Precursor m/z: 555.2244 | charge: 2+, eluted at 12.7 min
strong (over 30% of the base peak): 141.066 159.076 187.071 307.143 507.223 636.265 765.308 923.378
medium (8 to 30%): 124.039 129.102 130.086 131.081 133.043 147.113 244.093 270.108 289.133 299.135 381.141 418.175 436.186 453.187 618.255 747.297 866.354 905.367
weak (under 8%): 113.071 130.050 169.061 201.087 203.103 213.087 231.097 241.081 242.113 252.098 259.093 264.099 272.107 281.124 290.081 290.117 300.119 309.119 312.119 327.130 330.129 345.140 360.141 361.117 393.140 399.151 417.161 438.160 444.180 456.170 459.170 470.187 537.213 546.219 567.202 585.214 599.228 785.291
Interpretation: GEGTEEAEC[+57.0215]K
P(correct): 0.99
Modifications: carbamidomethylation on C9; Formula: C42H68N12O21S; Monoisotopic mass: 1108.4343 Da; Intensity explained: 80%; Backbone bonds with an ion: 8 of 9; Precursor neutral mass: 1108.434 Da; Stretches of unproven order: G1-E2
Peak assignments: y1-H2O = 129.102, y1-NH3 = 130.086, immonium C(cam) = 133.043, y1 = 147.113, a2 = 159.076, b2-H2O = 169.061, b2 = 187.071, internal EA = 201.087, internal TE-CO = 203.103, internal TE-H2O = 213.087, internal TE = 231.097, internal EE-H2O = 241.081, b3 = 244.093, internal EE = 259.093, y2-H2O = 289.133, internal EC[+57.0215] = 290.081, y2-NH3 = 290.117, y2 = 307.143, internal EEA-H2O = 312.119, b4-H2O = 327.130, internal EEA = 330.129, b4 = 345.140, internal TEE = 360.141, internal AEC[+57.0215] = 361.117, internal EGTE = 417.161, y3-H2O = 418.175, y3 = 436.186, y8-H2O++ = 453.187, b5-H2O = 456.170, internal EEAE = 459.170, y4 = 507.223, precursor-H2O++ = 546.219, b6-H2O = 585.214, y5-H2O = 618.255, y5 = 636.265, y6-H2O = 747.297, y6 = 765.308, b8-H2O = 785.291, y7 = 866.354, y8-H2O = 905.367, y8 = 923.378

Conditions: The analysed material came from Homo sapiens. Sample conditions: clinical group: histologically normal; time: adult; material: urinary bladder; extract: basic reversed-phase peptide fractionation; method: basic reversed-phase fractionation, LTQ Orbitrap Elite; fraction: 03. Protein cleavage by trypsin. Fragmentation technique: HCD.